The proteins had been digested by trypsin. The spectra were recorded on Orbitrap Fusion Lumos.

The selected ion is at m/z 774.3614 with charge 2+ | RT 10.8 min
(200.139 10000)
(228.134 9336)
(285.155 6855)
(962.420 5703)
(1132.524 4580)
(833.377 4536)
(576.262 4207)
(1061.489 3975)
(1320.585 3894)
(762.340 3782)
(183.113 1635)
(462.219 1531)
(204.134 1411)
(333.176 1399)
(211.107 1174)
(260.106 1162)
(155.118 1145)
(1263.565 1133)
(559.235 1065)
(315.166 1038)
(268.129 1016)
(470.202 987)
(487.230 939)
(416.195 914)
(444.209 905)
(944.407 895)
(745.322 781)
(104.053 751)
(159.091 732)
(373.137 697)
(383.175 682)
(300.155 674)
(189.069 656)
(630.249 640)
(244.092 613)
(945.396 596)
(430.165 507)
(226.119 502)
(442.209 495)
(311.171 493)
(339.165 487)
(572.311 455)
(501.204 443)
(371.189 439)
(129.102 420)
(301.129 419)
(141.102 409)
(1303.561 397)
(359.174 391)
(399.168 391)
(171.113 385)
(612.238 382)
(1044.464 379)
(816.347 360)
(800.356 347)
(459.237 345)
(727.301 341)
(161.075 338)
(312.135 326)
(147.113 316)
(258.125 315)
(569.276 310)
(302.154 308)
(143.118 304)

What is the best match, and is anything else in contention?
{"NLGMAVEAWNEEGK": 0.99}

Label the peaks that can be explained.
immonium M = 104.053, y1-H2O = 129.102, int(LG-CO) = 143.118, y1 = 147.113, immonium W = 159.091, int(GM-CO) = 161.075, int(LG) = 171.113, int(GM) = 189.069, a2 = 200.139, y2 = 204.134, b2-NH3 = 211.107, b2 = 228.134, int(NE) = 244.092, int(AW) = 258.125, int(GMA) = 260.106, b3-NH3 = 268.129, b3 = 285.155, int(AVE) = 300.155, int(WN) = 301.129, int(LGM) = 302.154, y3-H2O = 315.166, y3 = 333.176, int(GMAV) = 359.174, int(AVEA) = 371.189, int(NEE) = 373.137, b4-NH3 = 399.168, b4 = 416.195, y4-H2O = 444.209, a5 = 459.237, y4 = 462.219, b5-NH3 = 470.202, b5 = 487.230, int(EAWN) = 501.204, y5-NH3 = 559.235, b6-NH3 = 569.276, y5 = 576.262, y6 = 762.340, y7-NH3 = 816.347, y7 = 833.377, y8-H2O = 944.407, y8-NH3 = 945.396, y8 = 962.420, y9-NH3 = 1044.464, y9 = 1061.489, y10 = 1132.524, y11 = 1263.565, y12-NH3 = 1303.561, y12 = 1320.585

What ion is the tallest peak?
Peak at m/z 200.139, assigned a2: the first 2 residues (NL), charge 1+, minus CO.

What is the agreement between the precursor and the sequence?
The theoretical value, m/z 774.3616, yields a relative error of -0.2 ppm.

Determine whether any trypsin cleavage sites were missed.
The peptide contains none.